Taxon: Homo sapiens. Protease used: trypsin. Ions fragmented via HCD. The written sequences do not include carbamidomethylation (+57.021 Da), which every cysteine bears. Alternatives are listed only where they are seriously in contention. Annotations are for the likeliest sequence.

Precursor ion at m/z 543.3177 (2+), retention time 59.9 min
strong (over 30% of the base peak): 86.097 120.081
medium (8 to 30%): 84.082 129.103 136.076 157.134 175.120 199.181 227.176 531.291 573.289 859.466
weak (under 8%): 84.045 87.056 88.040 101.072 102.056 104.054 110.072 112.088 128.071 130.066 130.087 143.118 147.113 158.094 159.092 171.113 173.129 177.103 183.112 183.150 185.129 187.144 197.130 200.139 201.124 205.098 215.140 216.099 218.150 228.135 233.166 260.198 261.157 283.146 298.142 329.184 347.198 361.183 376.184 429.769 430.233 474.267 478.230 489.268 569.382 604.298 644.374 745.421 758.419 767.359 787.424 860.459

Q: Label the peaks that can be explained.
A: 86.097 -> Imm-L/I; 199.181 -> a2; 859.466 -> y8; 531.291 -> y5; 175.120 -> y1; 227.176 -> b2; 430.233 -> y8++; 84.045 -> Imm-E-H2O; 758.419 -> y7; 644.374 -> y6; 102.056 -> Imm-E; 361.183 -> y3; 216.099 -> TN internal; 228.135 -> NL internal; 187.144 -> LT-CO internal; 143.118 -> LG-CO internal; 215.140 -> LT internal; 112.088 -> Imm-R-NH3; 87.056 -> Imm-N; 474.267 -> y4; 200.139 -> NL-CO internal; 171.113 -> LG internal; 197.130 -> LT-H2O internal; 329.184 -> LTN internal; 158.094 -> y1-NH3

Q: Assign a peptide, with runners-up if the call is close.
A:
  LLTNLGLGER [almost certain, 99%]
Probable second peptide in the scan: FGIYDIDNK (2+, m/z 542.77): 147.113 -> y1; 205.098 -> b2; 261.157 -> y2; 376.184 -> y3; 489.268 -> y4; 604.298 -> y5; 767.359 -> y6